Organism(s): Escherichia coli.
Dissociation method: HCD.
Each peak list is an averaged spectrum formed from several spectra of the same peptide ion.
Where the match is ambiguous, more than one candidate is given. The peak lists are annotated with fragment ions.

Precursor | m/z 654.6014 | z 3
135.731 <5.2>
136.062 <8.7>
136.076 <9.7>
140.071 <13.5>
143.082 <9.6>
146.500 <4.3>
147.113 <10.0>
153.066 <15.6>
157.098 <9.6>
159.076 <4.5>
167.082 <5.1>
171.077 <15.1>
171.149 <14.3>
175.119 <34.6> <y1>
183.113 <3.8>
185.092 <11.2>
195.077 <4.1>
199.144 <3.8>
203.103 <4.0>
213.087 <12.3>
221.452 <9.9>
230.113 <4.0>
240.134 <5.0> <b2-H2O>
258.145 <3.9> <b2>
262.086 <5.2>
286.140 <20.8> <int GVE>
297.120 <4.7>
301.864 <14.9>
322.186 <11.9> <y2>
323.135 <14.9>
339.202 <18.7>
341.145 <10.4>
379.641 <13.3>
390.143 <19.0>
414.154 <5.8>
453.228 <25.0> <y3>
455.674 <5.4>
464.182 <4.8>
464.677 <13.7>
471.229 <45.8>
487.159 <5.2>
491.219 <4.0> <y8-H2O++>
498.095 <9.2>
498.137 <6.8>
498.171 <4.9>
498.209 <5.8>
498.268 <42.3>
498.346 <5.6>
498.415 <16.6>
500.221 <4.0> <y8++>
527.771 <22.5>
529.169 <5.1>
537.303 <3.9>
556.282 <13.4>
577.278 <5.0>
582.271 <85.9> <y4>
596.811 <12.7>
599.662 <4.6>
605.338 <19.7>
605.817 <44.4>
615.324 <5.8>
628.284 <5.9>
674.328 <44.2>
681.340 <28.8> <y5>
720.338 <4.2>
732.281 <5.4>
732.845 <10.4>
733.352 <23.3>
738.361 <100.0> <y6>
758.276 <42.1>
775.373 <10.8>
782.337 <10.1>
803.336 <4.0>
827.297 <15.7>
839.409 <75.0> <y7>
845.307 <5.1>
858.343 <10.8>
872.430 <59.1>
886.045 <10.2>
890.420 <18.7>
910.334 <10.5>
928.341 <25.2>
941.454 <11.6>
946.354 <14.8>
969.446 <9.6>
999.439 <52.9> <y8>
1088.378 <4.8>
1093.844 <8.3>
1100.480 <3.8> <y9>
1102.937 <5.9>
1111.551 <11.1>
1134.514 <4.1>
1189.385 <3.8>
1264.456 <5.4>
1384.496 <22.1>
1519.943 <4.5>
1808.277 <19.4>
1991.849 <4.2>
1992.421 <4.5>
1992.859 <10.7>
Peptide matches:
1. KET(+79.97)QKS(+79.97)TC(+57.02)TGVEMFR	0.65
2. KETQKS(+79.97)T(+79.97)C(+57.02)TGVEMFR	0.20
3. KET(+79.97)QKST(+79.97)C(+57.02)TGVEMFR	0.15
These differ only in where the modification sits.